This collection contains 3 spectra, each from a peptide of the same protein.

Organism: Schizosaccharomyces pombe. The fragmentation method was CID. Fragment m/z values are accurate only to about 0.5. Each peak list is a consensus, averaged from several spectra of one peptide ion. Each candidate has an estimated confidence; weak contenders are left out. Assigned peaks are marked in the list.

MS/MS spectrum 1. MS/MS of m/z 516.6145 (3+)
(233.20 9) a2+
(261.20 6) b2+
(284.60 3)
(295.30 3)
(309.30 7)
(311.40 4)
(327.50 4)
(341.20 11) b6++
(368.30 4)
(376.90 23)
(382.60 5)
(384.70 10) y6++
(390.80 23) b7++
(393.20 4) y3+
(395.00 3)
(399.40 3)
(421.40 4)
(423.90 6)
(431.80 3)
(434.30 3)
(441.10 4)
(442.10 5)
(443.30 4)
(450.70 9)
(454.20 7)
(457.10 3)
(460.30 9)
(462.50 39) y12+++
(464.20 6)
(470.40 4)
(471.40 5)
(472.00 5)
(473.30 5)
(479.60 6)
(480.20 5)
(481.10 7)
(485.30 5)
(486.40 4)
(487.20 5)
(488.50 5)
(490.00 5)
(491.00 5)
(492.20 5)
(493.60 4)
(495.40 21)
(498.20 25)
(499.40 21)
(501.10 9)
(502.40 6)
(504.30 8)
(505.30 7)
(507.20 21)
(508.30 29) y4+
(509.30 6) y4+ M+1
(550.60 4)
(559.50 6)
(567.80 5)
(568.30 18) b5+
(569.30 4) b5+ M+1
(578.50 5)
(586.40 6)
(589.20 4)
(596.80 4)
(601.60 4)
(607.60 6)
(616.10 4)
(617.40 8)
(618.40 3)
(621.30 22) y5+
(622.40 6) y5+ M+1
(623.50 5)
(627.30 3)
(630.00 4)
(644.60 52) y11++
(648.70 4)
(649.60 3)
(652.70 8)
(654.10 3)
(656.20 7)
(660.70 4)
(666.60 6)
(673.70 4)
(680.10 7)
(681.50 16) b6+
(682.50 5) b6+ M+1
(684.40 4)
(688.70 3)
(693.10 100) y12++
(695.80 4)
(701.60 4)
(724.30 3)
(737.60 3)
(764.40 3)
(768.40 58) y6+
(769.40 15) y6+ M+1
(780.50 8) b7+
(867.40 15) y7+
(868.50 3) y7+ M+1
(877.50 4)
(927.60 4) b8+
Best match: YPGIHIVFLDM(ox)VK
Confidence in the match: 0.99
Alternatives: none found

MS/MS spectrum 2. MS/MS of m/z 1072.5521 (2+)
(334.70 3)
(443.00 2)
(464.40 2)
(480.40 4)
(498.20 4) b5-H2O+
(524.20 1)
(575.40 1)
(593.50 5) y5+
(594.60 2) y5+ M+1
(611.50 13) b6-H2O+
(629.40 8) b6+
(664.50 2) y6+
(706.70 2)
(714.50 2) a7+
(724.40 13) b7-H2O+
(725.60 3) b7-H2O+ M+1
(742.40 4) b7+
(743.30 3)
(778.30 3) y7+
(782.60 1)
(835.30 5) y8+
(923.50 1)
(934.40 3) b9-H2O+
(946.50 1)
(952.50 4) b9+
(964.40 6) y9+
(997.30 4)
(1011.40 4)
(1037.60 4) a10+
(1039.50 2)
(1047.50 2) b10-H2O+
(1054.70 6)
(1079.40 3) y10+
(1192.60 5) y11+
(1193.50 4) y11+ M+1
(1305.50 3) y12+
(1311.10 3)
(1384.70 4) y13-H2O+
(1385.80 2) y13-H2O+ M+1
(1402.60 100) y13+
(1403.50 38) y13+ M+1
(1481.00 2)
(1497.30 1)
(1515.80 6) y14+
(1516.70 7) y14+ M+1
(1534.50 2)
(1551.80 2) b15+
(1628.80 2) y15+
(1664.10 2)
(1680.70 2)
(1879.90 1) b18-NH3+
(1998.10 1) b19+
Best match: SVLSELLPLLDEGNAEESTK
Confidence in the match: 0.99
Alternatives: none found

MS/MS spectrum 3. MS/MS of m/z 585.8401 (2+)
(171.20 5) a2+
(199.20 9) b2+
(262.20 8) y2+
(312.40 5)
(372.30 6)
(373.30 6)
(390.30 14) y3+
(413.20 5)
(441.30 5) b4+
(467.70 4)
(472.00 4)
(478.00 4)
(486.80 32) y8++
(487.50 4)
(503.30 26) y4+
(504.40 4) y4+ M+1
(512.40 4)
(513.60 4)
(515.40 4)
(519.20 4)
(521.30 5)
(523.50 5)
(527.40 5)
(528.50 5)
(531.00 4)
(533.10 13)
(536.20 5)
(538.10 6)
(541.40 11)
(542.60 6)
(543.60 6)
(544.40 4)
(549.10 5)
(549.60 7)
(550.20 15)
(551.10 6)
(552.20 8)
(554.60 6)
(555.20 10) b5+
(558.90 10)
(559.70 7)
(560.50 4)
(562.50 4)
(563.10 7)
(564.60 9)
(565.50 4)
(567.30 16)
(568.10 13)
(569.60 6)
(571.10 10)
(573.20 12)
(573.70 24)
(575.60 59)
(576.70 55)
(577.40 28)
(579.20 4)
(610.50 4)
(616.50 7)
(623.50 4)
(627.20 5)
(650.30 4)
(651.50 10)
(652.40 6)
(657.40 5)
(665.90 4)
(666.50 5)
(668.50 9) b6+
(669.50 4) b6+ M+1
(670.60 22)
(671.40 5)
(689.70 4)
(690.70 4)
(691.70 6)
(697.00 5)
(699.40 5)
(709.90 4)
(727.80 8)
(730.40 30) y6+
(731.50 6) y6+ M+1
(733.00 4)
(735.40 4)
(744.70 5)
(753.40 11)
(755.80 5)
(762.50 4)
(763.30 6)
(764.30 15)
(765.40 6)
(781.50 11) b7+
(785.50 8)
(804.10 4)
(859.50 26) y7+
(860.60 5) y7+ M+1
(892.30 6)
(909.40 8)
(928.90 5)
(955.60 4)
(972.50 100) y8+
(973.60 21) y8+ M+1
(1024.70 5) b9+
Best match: VVLENLIQDK
Confidence in the match: 0.99
Alternatives: none found

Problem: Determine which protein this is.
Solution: Protein transport protein sec1 (sec1, O94590).

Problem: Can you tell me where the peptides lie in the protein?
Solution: YPGIHIVFLDMVK (93-105), SVLSELLPLLDEGNAEESTK (387-406), VVLENLIQDK (488-497).

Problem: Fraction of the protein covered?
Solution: 43/693 residues (6%).